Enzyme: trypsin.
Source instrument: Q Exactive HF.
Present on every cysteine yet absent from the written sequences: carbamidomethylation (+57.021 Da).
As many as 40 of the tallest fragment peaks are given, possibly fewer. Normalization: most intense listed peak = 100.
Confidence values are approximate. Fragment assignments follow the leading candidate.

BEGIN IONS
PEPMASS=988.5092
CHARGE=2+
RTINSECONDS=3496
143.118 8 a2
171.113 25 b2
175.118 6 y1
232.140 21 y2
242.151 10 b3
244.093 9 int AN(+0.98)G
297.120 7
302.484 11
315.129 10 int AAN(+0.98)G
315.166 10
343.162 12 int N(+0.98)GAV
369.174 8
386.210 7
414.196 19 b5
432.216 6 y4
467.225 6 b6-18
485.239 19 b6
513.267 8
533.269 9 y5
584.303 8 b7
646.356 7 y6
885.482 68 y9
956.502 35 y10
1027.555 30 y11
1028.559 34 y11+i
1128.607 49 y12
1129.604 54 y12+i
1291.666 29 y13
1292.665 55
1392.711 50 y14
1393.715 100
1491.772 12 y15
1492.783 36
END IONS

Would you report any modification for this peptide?
Yes. Present: deamidation on N4.

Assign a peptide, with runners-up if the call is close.
VAAN(+0.98)GAVTYTAAPAALTAEGR
Conf.: 95%
Lower-ranked matches: none in contention

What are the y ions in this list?
y1, y2, y4, y5, y6, y9, y10, y11, y12, y13, y14 and y15.

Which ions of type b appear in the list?
b2, b3, b5, b6 and b7.